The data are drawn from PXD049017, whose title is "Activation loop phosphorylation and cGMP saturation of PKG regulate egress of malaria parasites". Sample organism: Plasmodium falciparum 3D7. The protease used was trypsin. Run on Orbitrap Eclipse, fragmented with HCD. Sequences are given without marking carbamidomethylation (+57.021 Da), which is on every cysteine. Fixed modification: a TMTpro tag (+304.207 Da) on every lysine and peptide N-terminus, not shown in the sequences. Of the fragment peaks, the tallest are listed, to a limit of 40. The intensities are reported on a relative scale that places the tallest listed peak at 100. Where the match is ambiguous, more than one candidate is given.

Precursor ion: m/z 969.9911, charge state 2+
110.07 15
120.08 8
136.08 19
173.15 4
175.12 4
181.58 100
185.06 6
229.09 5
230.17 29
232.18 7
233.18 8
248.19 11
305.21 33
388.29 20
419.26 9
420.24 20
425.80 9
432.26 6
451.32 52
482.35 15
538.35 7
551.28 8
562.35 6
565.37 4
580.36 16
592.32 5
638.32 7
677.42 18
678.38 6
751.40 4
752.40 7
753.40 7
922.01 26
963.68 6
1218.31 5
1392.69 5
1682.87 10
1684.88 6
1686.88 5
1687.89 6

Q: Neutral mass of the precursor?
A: Taking the proton mass 1.00728 off the m/z and then multiplying by 2 gives 1937.968 Da.

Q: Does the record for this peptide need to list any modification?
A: Yes (phosphorylation on S6).

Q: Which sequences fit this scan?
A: DMSLIS(+79.97)DNVEK
Estimated probability: 0.99
Close rivals: n/a

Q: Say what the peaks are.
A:
y1	451.32
whole tag	305.21
b1	420.24
y2	580.36
b2	551.28
b3	638.32
y2-H2O	562.35
b4	751.40

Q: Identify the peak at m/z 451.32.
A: The m/z 451.32 peak is y1, meaning the last residue (K), charge 1+.

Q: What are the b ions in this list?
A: b1, b2, b3 and b4.

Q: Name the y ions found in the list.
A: y1 and y2.

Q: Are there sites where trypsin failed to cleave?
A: It has none.